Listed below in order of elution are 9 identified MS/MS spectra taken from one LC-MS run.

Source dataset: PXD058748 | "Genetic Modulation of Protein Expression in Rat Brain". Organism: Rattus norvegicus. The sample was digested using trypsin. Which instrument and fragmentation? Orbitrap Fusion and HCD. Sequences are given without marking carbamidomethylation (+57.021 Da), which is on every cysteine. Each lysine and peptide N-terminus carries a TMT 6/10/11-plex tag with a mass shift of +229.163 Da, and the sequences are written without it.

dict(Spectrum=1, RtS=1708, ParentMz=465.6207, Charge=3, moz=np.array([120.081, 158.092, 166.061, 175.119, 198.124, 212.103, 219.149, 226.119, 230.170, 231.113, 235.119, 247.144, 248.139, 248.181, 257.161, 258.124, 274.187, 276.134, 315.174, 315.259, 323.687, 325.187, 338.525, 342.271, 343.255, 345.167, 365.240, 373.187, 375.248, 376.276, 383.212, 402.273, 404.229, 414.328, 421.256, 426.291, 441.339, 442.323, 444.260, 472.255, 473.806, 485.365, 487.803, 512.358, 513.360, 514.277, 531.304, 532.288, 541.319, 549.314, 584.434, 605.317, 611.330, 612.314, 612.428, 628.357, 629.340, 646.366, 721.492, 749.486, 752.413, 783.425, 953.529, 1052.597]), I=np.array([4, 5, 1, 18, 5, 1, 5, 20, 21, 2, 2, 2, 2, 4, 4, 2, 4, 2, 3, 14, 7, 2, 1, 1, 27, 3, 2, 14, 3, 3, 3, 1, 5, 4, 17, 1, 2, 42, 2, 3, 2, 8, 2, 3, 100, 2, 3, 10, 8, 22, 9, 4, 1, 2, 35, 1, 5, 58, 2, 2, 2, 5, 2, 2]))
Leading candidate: IVAVHPQFVR
Reliability: 99%
Not ruled out: n/a
PTMs: only the fixed ones | Elemental formula: C63[13C]4H108N17[15N]O14
Peak assignments: {"120.081": "imm. F", "158.092": "y1-NH3", "175.119": "y1", "198.124": "internal PQ-CO", "219.149": "internal FV-CO", "226.119": "internal PQ", "230.170": "cleaved tag", "235.119": "internal HP", "247.144": "internal FV", "248.139": "internal QF-CO", "257.161": "y2-NH3", "274.187": "y2", "276.134": "internal QF", "315.174": "y5-NH3++", "315.259": "a1", "323.687": "y5++", "343.255": "b1", "373.187": "internal PQF", "375.248": "b5++", "404.229": "y3-NH3", "414.328": "a2", "421.256": "y3", "442.323": "b2", "472.255": "internal PQFV", "485.365": "a3", "487.803": "b7++", "513.360": "b3", "531.304": "y4-H2O", "532.288": "y4-NH3", "549.314": "y4", "584.434": "a4", "612.428": "b4", "629.340": "y5-NH3", "646.366": "y5", "721.492": "a5", "749.486": "b5", "783.425": "y6", "953.529": "y8", "1052.597": "y9"}

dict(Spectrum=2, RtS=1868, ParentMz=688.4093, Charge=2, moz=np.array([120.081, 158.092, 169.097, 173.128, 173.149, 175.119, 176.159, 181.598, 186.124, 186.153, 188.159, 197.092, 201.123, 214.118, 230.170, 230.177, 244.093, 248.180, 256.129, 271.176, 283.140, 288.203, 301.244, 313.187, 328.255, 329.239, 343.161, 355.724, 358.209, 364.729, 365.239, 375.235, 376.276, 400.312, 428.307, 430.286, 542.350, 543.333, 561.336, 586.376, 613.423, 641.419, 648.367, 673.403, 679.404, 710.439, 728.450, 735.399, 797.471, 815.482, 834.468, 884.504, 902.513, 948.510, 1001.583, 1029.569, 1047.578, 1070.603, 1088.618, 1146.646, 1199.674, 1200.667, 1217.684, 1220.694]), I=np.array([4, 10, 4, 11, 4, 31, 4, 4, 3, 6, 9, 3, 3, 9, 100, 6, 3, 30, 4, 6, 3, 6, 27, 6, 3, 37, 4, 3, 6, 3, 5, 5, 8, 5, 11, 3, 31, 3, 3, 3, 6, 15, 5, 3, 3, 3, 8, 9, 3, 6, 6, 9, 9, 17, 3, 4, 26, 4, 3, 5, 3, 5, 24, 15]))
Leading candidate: VVNVSSSVSLR
Reliability: 99%
Not ruled out: n/a
PTMs: only the fixed ones | Elemental formula: C56[13C]4H107N16[15N]O19
Peak assignments: {"158.092": "y1-NH3", "173.128": "internal SL-CO", "175.119": "y1", "186.124": "internal VN-CO", "201.123": "internal SL", "214.118": "internal VN", "230.170": "cleaved tag", "271.176": "y2-NH3", "288.203": "y2", "301.244": "a1", "313.187": "internal VNV", "329.239": "b1", "358.209": "y3-NH3", "375.235": "y3", "400.312": "a2", "428.307": "b2", "542.350": "b3", "561.336": "y5", "613.423": "a4", "641.419": "b4", "648.367": "y6", "679.404": "p-H2O++", "710.439": "b5-H2O", "728.450": "b5", "735.399": "y7", "797.471": "b6-H2O", "815.482": "b6", "834.468": "y8", "884.504": "b7-H2O", "902.513": "b7", "948.510": "y9", "1001.583": "b8", "1029.569": "y10-H2O", "1047.578": "y10", "1070.603": "b9-H2O", "1088.618": "b9"}

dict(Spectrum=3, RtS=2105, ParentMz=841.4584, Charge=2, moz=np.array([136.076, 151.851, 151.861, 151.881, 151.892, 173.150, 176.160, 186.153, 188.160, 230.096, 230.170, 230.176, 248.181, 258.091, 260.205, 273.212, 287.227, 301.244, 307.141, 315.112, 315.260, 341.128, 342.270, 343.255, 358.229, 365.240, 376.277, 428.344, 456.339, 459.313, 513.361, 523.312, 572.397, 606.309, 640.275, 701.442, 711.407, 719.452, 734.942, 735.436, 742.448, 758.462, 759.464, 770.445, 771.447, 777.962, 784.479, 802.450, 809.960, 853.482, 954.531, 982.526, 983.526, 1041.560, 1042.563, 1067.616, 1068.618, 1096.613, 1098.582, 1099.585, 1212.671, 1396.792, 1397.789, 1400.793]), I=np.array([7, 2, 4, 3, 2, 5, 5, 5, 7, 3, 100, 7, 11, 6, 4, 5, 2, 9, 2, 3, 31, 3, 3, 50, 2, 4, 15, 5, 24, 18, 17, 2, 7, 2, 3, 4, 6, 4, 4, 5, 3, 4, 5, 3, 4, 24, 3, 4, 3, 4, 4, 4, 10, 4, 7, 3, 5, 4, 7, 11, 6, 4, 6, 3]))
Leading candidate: LLGPCM[+15.9949]EIM[+15.9949]K
Reliability: 99%
Not ruled out: n/a
PTMs: oxidation on M6 and oxidation on M9 | Elemental formula: C67[13C]8H130N14[15N]2O20S3
Peak assignments: {"230.170": "cleaved tag", "315.112": "internal GPC", "315.260": "a1", "343.255": "b1", "376.277": "y1", "428.344": "a2", "456.339": "b2", "459.313": "y2-CH4SO", "513.361": "b3", "523.312": "y2", "572.397": "y3-CH4SO", "701.442": "y4-CH4SO", "742.448": "a5", "770.445": "b5", "853.482": "b6-CH4SO", "982.526": "b7-CH4SO"}

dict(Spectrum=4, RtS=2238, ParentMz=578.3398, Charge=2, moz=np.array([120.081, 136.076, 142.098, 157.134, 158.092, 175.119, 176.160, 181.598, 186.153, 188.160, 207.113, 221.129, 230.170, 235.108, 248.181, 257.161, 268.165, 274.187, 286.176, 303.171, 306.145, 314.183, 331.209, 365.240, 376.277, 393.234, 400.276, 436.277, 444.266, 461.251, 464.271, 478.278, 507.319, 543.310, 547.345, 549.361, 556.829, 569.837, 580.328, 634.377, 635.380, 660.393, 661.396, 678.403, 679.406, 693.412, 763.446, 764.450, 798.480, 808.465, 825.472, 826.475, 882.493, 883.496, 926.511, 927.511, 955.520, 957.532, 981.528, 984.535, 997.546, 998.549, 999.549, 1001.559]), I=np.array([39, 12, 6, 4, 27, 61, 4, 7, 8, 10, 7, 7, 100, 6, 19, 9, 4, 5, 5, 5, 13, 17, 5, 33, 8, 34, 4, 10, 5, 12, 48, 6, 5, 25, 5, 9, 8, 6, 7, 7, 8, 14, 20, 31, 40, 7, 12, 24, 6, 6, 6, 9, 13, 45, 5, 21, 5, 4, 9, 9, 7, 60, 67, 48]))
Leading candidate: YALTFGVR
Reliability: 99%
Not ruled out: n/a
PTMs: only the fixed ones | Elemental formula: C52[13C]4H87N12[15N]O13
Peak assignments: {"120.081": "imm. F", "136.076": "imm. Y", "158.092": "y1-NH3", "175.119": "y1", "230.170": "cleaved tag", "257.161": "y2-NH3", "268.165": "internal ALT-H2O", "274.187": "y2", "286.176": "internal ALT", "306.145": "internal TFG", "314.183": "y3-NH3", "331.209": "y3", "365.240": "a1", "393.234": "b1", "436.277": "a2", "461.251": "y4-NH3", "464.271": "b2", "478.278": "y4", "549.361": "a3", "660.393": "b4-H2O", "678.403": "b4", "763.446": "y7", "825.472": "b5", "882.493": "b6"}

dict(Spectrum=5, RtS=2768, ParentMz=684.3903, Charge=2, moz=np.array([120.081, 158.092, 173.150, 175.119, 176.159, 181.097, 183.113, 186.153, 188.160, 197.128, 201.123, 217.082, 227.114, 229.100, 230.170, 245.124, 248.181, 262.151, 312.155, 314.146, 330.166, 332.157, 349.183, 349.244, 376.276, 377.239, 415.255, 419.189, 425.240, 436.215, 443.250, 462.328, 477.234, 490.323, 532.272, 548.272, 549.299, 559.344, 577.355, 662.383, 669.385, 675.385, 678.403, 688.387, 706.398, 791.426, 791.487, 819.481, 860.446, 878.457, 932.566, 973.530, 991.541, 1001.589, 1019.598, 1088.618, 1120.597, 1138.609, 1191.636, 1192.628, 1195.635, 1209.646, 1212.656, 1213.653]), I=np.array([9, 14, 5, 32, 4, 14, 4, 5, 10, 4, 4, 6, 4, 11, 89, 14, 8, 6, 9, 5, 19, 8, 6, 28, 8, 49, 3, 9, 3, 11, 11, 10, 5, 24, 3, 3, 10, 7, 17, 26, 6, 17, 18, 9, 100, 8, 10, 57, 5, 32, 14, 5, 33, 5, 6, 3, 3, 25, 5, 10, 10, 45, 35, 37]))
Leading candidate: FISEIISSSR
Reliability: 99%
Not ruled out: n/a
PTMs: only the fixed ones | Elemental formula: C58[13C]4H103N14[15N]O19
Peak assignments: {"120.081": "imm. F", "158.092": "y1-NH3", "175.119": "y1", "183.113": "internal IS-H2O", "201.123": "internal IS", "217.082": "internal SE", "230.170": "cleaved tag", "245.124": "y2-NH3", "262.151": "y2", "312.155": "internal ISE-H2O", "330.166": "internal ISE", "332.157": "y3-NH3", "349.183": "y3", "349.244": "a1", "377.239": "b1", "419.189": "y4-NH3", "436.215": "y4", "443.250": "internal ISEI", "462.328": "a2", "490.323": "b2", "532.272": "y5-NH3", "549.299": "y5", "559.344": "b3-H2O", "577.355": "b3", "662.383": "y6", "675.385": "p-H2O++", "678.403": "a4", "688.387": "b4-H2O", "706.398": "b4", "791.426": "y7", "791.487": "a5", "819.481": "b5", "860.446": "y8-H2O", "878.457": "y8", "932.566": "b6", "973.530": "y9-H2O", "991.541": "y9", "1001.589": "b7-H2O", "1019.598": "b7", "1088.618": "b8-H2O"}

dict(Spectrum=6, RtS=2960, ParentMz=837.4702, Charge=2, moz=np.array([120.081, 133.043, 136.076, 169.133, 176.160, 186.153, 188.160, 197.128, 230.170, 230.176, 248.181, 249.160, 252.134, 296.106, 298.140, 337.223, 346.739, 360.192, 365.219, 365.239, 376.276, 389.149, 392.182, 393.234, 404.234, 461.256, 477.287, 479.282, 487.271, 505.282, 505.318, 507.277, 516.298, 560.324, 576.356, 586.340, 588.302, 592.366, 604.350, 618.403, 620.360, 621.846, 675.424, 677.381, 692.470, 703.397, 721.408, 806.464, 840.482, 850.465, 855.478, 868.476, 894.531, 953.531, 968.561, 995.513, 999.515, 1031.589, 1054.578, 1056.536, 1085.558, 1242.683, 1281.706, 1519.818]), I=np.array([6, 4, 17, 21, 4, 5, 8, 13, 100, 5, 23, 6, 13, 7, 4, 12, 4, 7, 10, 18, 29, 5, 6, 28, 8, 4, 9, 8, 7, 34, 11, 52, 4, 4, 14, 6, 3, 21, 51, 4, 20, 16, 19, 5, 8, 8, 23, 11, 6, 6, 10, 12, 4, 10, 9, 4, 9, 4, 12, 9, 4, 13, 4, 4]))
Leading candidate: YNITFMGLEK
Reliability: 99%
Not ruled out: n/a
PTMs: only the fixed ones | Elemental formula: C72[13C]8H126N14[15N]2O20S
Peak assignments: {"120.081": "imm. F", "136.076": "imm. Y", "230.170": "cleaved tag", "365.239": "a1", "376.276": "y1", "393.234": "b1", "479.282": "a2", "505.318": "y2", "507.277": "b2", "592.366": "a3", "618.403": "y3", "620.360": "b3", "675.424": "y4", "703.397": "b4-H2O", "721.408": "b4", "806.464": "y5", "840.482": "a5", "850.465": "b5-H2O", "868.476": "b5", "953.531": "y6", "999.515": "b6", "1054.578": "y7", "1056.536": "b7", "1281.706": "y9"}

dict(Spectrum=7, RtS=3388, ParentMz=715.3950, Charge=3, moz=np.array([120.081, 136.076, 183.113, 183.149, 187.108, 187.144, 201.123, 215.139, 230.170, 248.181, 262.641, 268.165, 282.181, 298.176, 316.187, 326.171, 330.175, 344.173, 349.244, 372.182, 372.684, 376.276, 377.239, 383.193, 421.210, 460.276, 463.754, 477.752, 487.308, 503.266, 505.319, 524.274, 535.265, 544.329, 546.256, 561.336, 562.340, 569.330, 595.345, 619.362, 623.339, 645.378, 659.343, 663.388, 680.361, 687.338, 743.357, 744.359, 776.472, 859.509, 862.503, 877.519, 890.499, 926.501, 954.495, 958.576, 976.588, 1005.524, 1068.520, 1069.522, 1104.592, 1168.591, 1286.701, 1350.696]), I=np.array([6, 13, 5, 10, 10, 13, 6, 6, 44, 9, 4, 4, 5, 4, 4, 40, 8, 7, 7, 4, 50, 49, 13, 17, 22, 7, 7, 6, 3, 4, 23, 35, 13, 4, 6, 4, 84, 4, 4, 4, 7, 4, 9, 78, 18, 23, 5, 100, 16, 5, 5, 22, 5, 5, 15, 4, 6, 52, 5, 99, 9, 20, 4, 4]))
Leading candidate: FM[+15.9949]YGPLDVVTLTGEK
Reliability: 99%
Not ruled out: n/a
PTMs: oxidation on M2 | Elemental formula: C93[13C]8H160N18[15N]2O28S
Peak assignments: {"120.081": "imm. F", "136.076": "imm. Y", "183.113": "internal VT-H2O", "187.144": "internal TL-CO", "201.123": "internal VT", "215.139": "internal TL", "230.170": "cleaved tag", "268.165": "internal GPL", "298.176": "internal TLT-H2O", "316.187": "internal TLT", "326.171": "internal PLD", "349.244": "a1", "376.276": "y1", "377.239": "b1", "383.193": "internal GPLD", "460.276": "b2-CH4SO", "487.308": "y2-H2O", "505.319": "y2", "524.274": "b2", "544.329": "y3-H2O", "562.340": "y3", "623.339": "b3-CH4SO", "645.378": "y4-H2O", "659.343": "a3", "663.388": "y4", "680.361": "b4-CH4SO", "687.338": "b3", "744.359": "b4", "776.472": "y5", "859.509": "y6-H2O", "877.519": "y6", "890.499": "b6-CH4SO", "926.501": "a6", "954.495": "b6", "958.576": "y7-H2O", "976.588": "y7", "1005.524": "b7-CH4SO", "1069.522": "b7", "1104.592": "b8-CH4SO", "1168.591": "b8", "1350.696": "b10-H2O"}

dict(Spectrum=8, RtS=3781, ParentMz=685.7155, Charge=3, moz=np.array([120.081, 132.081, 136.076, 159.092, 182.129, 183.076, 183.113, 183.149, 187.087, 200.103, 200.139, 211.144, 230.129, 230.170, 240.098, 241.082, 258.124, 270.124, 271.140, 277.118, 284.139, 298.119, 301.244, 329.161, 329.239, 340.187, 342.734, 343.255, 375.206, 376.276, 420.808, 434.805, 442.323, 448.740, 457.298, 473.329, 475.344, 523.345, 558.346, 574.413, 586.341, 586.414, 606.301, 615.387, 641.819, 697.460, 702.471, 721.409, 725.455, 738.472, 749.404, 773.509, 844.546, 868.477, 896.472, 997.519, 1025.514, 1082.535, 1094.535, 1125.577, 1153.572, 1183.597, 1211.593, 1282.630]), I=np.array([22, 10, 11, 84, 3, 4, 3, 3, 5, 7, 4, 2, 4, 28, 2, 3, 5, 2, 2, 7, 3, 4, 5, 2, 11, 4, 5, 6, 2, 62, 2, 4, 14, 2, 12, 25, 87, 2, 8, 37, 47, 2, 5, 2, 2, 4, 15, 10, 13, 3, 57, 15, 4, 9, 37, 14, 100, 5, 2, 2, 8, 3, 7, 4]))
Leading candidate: VQEYFEWAAQVVK
Reliability: 99%
Not ruled out: n/a
PTMs: only the fixed ones | Elemental formula: C92[13C]8H149N19[15N]2O25
Peak assignments: {"120.081": "imm. F", "136.076": "imm. Y", "159.092": "imm. W", "200.103": "internal AQ", "230.129": "internal WA-CO", "230.170": "cleaved tag", "258.124": "internal WA", "271.140": "internal AAQ", "277.118": "internal FE", "301.244": "a1", "329.161": "internal WAA", "329.239": "b1", "376.276": "y1", "457.298": "b2", "475.344": "y2", "558.346": "a3", "574.413": "y3", "586.341": "b3", "702.471": "y4", "721.409": "a4", "749.404": "b4", "773.509": "y5", "844.546": "y6", "868.477": "a5", "896.472": "b5", "997.519": "a6", "1025.514": "b6", "1183.597": "a7", "1211.593": "b7", "1282.630": "b8"}

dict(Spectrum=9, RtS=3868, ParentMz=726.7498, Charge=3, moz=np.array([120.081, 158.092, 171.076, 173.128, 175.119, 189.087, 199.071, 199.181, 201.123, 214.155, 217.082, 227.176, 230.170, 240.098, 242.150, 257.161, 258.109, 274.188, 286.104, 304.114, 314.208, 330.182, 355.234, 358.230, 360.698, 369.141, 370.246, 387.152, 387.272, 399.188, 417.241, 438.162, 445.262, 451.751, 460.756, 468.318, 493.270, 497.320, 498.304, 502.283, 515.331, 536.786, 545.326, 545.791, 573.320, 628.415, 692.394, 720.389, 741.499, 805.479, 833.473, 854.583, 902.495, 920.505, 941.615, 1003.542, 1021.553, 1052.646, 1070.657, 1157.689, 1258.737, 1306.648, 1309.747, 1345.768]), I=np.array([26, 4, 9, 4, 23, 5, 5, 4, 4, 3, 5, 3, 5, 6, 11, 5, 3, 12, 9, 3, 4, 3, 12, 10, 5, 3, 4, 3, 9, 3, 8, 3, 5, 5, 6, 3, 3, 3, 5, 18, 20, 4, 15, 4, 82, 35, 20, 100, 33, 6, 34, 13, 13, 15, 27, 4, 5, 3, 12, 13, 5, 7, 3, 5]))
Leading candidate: QSGAFLSTSESLILQLVR
Reliability: 99%
Not ruled out: n/a
PTMs: only the fixed ones | Elemental formula: C94[13C]4H165N24[15N]O30
Peak assignments: {"120.081": "imm. F", "158.092": "y1-NH3", "171.076": "internal ST-H2O", "173.128": "internal LS-CO", "175.119": "y1", "189.087": "internal ST", "199.071": "internal SE-H2O", "199.181": "internal LI-CO", "201.123": "internal LS", "214.155": "internal LQ-CO", "217.082": "internal SE", "227.176": "internal LI", "230.170": "cleaved tag", "242.150": "internal LQ", "257.161": "y2-NH3", "274.188": "y2", "286.104": "internal SES-H2O", "304.114": "internal SES", "314.208": "internal SLI", "355.234": "internal ILQ", "358.230": "b1", "370.246": "y3-NH3", "387.272": "y3", "445.262": "b2", "468.318": "internal LILQ", "497.320": "y4-H2O", "498.304": "y4-NH3", "502.283": "b3", "515.331": "y4", "545.326": "a4", "573.320": "b4", "628.415": "y5", "692.394": "a5", "720.389": "b5", "741.499": "y6", "805.479": "a6", "833.473": "b6", "854.583": "y7", "902.495": "b7-H2O", "920.505": "b7", "941.615": "y8", "1003.542": "b8-H2O", "1021.553": "b8", "1052.646": "y9-H2O", "1070.657": "y9", "1157.689": "y10", "1258.737": "y11", "1306.648": "b11-H2O", "1345.768": "y12"}